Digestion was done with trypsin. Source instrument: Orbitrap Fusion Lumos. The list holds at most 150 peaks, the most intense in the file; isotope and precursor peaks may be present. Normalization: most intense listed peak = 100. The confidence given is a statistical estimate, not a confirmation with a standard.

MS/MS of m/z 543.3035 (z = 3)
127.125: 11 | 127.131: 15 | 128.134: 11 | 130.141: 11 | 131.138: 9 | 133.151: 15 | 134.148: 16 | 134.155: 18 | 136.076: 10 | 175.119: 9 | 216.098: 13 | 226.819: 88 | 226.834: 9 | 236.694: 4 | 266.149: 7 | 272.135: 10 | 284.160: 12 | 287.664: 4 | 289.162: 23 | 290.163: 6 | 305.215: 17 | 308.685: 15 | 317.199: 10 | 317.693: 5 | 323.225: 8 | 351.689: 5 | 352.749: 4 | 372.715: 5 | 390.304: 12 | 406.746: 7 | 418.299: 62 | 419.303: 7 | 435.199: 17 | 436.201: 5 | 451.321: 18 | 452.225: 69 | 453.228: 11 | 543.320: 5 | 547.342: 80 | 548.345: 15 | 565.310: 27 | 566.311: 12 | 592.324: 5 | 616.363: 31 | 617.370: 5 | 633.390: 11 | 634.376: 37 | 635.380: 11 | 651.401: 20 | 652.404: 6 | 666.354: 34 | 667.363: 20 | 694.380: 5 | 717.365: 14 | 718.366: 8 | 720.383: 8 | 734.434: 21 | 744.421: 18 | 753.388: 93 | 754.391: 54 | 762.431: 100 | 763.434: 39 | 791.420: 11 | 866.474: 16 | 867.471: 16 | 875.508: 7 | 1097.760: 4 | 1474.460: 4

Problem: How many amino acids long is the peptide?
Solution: The peptide is 12 residues long.

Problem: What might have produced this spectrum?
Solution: (+304.21)-LESQISTLYGGR, probability 99%

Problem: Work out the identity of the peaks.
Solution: 127.125 -> reporter, 127.131 -> reporter, 128.134 -> reporter, 130.141 -> reporter, 131.138 -> reporter, 133.151 -> reporter, 134.148 -> reporter, 134.155 -> reporter, 136.076 -> Y immonium, 175.119 -> y1, 216.098 -> int(SQ), 272.135 -> y3-NH3, 289.162 -> y3, 290.163 -> y3 13C, 305.215 -> cleaved tag, 390.304 -> a1, 418.299 -> b1, 419.303 -> b1 13C, 435.199 -> y4-NH3, 436.201 -> y4-NH3 13C, 452.225 -> y4, 453.228 -> y4 13C, 547.342 -> b2, 548.345 -> b2 13C, 565.310 -> y5, 566.311 -> y5 13C, 616.363 -> b3-H2O, 617.370 -> b3-H2O 13C, 634.376 -> b3, 635.380 -> b3 13C, 666.354 -> y6, 667.363 -> y6 13C, 734.434 -> a4, 744.421 -> b4-H2O, 753.388 -> y7, 754.391 -> y7 13C, 762.431 -> b4, 763.434 -> b4 13C, 866.474 -> y8, 867.471 -> y8 13C, 875.508 -> b5